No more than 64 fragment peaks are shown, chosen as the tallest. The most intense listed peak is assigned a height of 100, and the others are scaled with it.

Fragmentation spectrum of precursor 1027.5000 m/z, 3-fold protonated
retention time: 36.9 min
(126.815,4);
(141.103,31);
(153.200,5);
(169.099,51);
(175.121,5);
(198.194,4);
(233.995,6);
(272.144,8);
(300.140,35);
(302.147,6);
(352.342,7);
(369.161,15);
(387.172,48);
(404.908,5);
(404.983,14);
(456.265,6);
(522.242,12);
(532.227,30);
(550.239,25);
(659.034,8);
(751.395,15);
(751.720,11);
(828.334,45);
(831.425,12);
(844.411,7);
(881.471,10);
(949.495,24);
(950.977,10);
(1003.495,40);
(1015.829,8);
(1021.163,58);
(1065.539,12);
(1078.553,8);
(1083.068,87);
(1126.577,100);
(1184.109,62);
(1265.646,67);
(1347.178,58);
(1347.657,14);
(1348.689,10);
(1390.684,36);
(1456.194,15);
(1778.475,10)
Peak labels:
m/z 175.121: y(1)
m/z 456.265: y(4)
m/z 831.425: y(15)^2+
m/z 949.495: y(17)^2+
m/z 1083.068: y(20)^2+
m/z 1126.577: y(21)^2+
m/z 1265.646: y(12)
Likeliest peptide: [Acetyl]-AGMSYYNSPGLHVQHMGTSHGITRPSPR
Est. probability: 90%
Not ruled out: none found
Mods: acetylation on the N-terminus; Chemical formula: C132H202N42O40S2; Explained intensity: 29%; Source protein: Coiled-coil domain-containing protein 6 (CCDC6, Q16204); Protein's organism: Homo sapiens; Residues the ladder does not order: A1-N7, P9-L11, H12-V13, Q14-M16, G17-R24, P25-P27

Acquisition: This sample is of Homo sapiens origin. For digestion, trypsin was used. Fragmentation method: HCD.